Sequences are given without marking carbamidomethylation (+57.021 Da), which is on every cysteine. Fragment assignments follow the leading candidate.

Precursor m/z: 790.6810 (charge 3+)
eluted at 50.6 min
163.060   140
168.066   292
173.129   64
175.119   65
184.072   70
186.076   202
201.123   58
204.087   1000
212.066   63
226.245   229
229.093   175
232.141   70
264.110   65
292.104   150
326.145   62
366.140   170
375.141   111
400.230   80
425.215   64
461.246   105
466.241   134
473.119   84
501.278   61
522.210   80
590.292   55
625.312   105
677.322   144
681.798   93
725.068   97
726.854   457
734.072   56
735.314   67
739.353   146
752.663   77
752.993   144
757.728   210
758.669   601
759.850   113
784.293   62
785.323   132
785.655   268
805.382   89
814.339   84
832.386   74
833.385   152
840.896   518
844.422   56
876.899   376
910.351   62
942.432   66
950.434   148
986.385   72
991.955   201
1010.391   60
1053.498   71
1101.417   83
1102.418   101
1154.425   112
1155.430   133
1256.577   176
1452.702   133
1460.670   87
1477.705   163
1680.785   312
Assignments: 175.12 [y1 +R] | 232.14 [y2 +G] | 466.24 [y4 +SF] | 1053.50 [y10] | 625.31 [y12²⁺ +PV] | 229.09 [b2 +NN] | 326.15 [b3 +P] | 425.22 [b4 +V] | 212.07 [b2-NH3] | 168.07 [ox HexNAc-2H2O] | 186.08 [ox HexNAc-H2O] | 204.09 [ox HexNAc] | 366.14 [ox HexHexNAc] | 739.35 [Y0²⁺] | 840.90 [Y1²⁺] | 942.43 [Y2²⁺] | 1477.71 [Y0] | 1680.79 [Y1]
Match: NNPVGDN[+892.3172]STLSFGR, probability 90%
PTMs: an N-glycan of composition HexNAc2Hex3 on N7 | Monoisotopic mass: 2369.0129 Da | Bond coverage: 6 of 13 | Residues whose order the peaks leave open: G5-L10, S11-F12

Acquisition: The sample comes from Arabidopsis thaliana. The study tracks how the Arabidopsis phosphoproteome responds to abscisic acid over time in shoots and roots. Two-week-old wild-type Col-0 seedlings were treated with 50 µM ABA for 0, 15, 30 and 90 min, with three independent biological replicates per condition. Recorded for this sample: strain: Col-0; genotype: wild type; material: shoot; treatment: abscisic acid (ABA); dose: 50 µM; time: 90 min; extract: phosphopeptide enrichment (HAMMOC). Protease for the digest: trypsin. Measured on Q Exactive (HCD).